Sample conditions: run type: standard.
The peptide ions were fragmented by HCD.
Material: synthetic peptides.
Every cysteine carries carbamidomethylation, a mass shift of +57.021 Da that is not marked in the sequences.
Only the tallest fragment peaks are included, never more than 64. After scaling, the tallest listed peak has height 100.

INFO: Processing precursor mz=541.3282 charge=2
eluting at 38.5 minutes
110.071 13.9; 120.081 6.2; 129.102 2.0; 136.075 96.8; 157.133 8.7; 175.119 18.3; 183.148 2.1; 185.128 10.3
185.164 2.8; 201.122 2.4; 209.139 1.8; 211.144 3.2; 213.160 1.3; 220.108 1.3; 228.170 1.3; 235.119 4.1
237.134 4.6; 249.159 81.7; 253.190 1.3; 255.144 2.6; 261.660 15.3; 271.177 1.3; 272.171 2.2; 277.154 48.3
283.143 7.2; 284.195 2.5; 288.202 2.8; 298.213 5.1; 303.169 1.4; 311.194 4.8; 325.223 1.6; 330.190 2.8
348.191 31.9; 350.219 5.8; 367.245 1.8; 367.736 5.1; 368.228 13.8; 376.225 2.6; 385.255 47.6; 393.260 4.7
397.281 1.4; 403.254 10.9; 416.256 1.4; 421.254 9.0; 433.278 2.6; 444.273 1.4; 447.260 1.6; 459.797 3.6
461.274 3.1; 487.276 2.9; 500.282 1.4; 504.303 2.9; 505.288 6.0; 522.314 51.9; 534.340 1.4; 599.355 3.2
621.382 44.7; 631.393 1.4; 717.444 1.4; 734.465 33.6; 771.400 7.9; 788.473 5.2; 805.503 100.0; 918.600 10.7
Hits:
* YLALVHPLR, secure, 99%
Modified residues: none
Elemental formula: C52H84N14O11
Precursor mass error: -2.4 ppm
Matched intensity: 91%
Bond coverage: 8 of 8
Observed mass: 1080.642 Da
Stretches of unproven order: none
Marked peaks: 110.07 -> Imm-H; 136.08 -> Imm-Y; 157.13 -> int. LA-CO; 175.12 -> y1; 183.15 -> int. PL-CO; 185.13 -> int. LA; 185.16 -> int. LV-CO; 209.14 -> int. VH-CO; 211.14 -> int. PL; 213.16 -> int. LV; 235.12 -> int. HP; 237.13 -> int. VH; 249.16 -> a2; 261.66 -> y4++; 271.18 -> y2-NH3; 277.15 -> b2; 284.20 -> int. ALV; 288.20 -> y2; 298.21 -> int. LAL; 311.19 -> y5++; 348.19 -> b3; 350.22 -> int. LVH; 367.25 -> y3-H2O; 367.74 -> y6++; 368.23 -> y3-NH3; 385.26 -> y3; 397.28 -> int. LALV; 403.25 -> y7++; 421.25 -> int. ALVH; 433.28 -> a4; 459.80 -> y8++; 461.27 -> b4; 504.30 -> y4-H2O; 505.29 -> y4-NH3; 522.31 -> y4; 621.38 -> y5; 717.44 -> y6-NH3; 734.47 -> y6; 788.47 -> y7-NH3; 805.50 -> y7